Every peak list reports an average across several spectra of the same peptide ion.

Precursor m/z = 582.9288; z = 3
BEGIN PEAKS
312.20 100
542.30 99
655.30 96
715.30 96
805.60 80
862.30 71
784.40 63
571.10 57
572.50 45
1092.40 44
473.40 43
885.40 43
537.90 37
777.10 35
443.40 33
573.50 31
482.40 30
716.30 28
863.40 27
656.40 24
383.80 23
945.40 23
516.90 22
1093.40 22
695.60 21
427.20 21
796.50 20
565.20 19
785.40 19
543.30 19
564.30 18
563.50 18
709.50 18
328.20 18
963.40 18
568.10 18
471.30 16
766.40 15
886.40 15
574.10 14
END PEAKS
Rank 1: HGYIDEFTEIDDHR
Confidence: very high
Modifications: none
Explained intensity: 81%
Cleavages seen: 11 of 13
Fragment annotation: y2 (312.20), y5²⁺ (328.20), y3 (427.20), y7²⁺ (443.40), b4 (471.30), b8-H2O²⁺ (473.40), b8²⁺ (482.40), y8²⁺ (516.90), y4 (542.30), y4 isotope (543.30), y5 (655.30), y5 isotope (656.40), y11²⁺ (695.60), b12-H2O²⁺ (709.50), b6 (715.30), b6 isotope (716.30), y6-H2O (766.40), y12²⁺ (777.10), y6 (784.40), y6 isotope (785.40), y13-H2O²⁺ (796.50), y13²⁺ (805.60), b7 (862.30), b7 isotope (863.40), y7 (885.40), y7 isotope (886.40), b8-H2O (945.40), b8 (963.40), b9 (1092.40), b9 isotope (1093.40)

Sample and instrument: The origin of the sample is Schizosaccharomyces pombe. Precursor fragmentation: CID. Expect fragment mass errors of up to 0.5 m/z.